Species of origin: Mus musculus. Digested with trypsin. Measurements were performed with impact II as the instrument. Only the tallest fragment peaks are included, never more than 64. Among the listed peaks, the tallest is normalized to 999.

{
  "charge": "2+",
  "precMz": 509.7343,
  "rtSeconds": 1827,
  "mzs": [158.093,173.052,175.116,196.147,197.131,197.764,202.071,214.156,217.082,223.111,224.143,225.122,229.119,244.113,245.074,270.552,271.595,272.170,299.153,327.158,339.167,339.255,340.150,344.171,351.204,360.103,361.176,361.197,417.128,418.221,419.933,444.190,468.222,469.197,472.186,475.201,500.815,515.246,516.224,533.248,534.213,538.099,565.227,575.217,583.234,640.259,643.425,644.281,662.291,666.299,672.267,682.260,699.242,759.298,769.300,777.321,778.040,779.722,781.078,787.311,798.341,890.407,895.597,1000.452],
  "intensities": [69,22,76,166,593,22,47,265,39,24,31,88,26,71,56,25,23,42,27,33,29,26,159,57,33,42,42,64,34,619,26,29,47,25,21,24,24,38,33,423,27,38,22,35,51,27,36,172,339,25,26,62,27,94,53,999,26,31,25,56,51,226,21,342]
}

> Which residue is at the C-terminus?
Arginine, i.e. R.

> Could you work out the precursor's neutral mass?
The calculation (m/z − 1.00728) × 2 returns 1017.454 Da.

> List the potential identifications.
QIDEDGWR (confidence 0.99)

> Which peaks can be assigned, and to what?
y1-NH3 (158.093) | y1 (175.116) | a2 (214.156) | b2-H2O (224.143) | b2-NH3 (225.122) | internal-ID (229.119) | b3-H2O (339.167) | b3-NH3 (340.150) | y2-NH3 (344.171) | internal-DED (360.103) | y2 (361.197) | internal-DEDG (417.128) | y3 (418.221) | b4-NH3 (469.197) | y4-H2O (515.246) | y4-NH3 (516.224) | y4 (533.248) | b5-H2O (583.234) | b6-H2O (640.259) | y5-H2O (644.281) | y5 (662.291) | y6-H2O (759.298) | y6 (777.321) | y7 (890.407)

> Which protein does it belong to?
Laminin subunit gamma-1 (Lamc1, P02468), residues 518 to 525.

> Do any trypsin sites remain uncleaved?
No missed sites.

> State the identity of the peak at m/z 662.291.
The identity of the m/z 662.291 peak is y5: the last 5 residues (EDGWR), charge 1+.

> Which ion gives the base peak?
m/z 777.321 corresponds to y6, i.e. the last 6 residues (DEDGWR), charge 1+.